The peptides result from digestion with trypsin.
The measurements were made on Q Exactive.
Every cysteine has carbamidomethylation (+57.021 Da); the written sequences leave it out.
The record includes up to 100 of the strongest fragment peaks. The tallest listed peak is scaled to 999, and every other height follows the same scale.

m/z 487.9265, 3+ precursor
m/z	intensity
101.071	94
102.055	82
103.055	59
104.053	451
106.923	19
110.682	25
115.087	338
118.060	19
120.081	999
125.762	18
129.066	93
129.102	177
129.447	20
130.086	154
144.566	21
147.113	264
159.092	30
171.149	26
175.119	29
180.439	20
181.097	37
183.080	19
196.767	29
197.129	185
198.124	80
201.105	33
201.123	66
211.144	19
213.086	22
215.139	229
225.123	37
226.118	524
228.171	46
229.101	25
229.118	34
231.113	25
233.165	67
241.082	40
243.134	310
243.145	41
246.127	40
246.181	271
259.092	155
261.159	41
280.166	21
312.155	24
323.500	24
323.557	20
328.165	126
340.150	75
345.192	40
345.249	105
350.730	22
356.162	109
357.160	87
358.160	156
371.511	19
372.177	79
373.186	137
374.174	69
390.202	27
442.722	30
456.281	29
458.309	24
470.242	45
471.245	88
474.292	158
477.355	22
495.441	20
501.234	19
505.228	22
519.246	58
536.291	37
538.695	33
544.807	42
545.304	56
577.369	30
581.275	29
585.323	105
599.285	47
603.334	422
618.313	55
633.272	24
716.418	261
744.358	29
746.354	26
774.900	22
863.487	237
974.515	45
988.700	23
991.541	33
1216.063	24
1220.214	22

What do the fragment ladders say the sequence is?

Precursor m/z = 487.9265, charge = 3+, neutral mass = 1460.758 Da.

y series, read from the C-terminus, beginning at water plus a proton (19.018):
y1 147.113: +128.095 = K
y2 246.181: +99.068 = V
y3 345.249: +99.068 = V
y4 474.292: +129.043 = E
y5 603.334: +129.042 = E
y6 716.418: +113.084 = L/I
y7 863.487: +147.069 = F
y8 991.541: +128.054 = Q
Last y -> MH+ (whole peptide): 470.22 = a gap, not read here

From the N-terminus, the b series, with one proton (1.007) as its origin:
b2 243.134: +242.127 = a gap (could be E + L/I, or K + N, in either order)
b3 374.174: +131.040 = M
b5 599.285: +225.111 = a gap (could be P + Q, in either order)
b6 746.354: +147.069 = F

Joining the ladders at b 374.174 and y 991.541: 97.06 = P

These steps get as far as {242.127}MPQFLEEVVK, leaving the gaps open. Leu and Ile weigh the same, so both are written L.

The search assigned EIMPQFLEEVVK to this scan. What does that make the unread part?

242.127 Da is EI, whose residues add up to 242.127.
The whole peptide comes to 1460.759 Da, against 1460.758 measured.

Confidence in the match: secure
Matched peaks: 120.081 [imm. F]; 226.118 [internal PQ]; 104.053 [imm. M]; 603.334 [y5]; 243.134 [b2]; 246.181 [y2]; 147.113 [y1]; 716.418 [y6]; 863.487 [y7]; 215.139 [a2]; 129.102 [y1-H2O]; 474.292 [y4]; 358.160 [internal EEV]; 259.092 [internal EE]; 130.086 [y1-NH3]; 373.186 [internal PQF]; 356.162 [b3-H2O]; 345.249 [y3]; 585.323 [y5-H2O]; 101.071 [imm. Q]; 471.245 [internal LEEV]; 357.160 [internal MPQ]; 102.055 [a1]; 198.124 [internal PQ-CO]; 372.177 [internal LEE]; 340.150 [internal EEV-H2O]; 374.174 [b3]; 233.165 [internal FL-CO]; 201.123 [internal EV-CO]; 519.246 [internal FLEE]; 545.304 [y9^2 M+1]; 599.285 [b5]; 228.171 [y2-H2O]; 974.515 [y8-NH3]; 470.242 [internal IMPQ]; 544.807 [y9^2]; 261.159 [internal FL]; 241.082 [internal EE-H2O]; 536.291 [y9-NH3^2]; 225.123 [b2-H2O]; 229.118 [internal EV]; 991.541 [y8]; 201.105 [internal MP-CO]; 581.275 [b5-H2O]; 456.281 [y4-H2O]; 744.358 [internal PQFLEE]; 390.202 [internal FLE]; 746.354 [b6]; 229.101 [internal MP]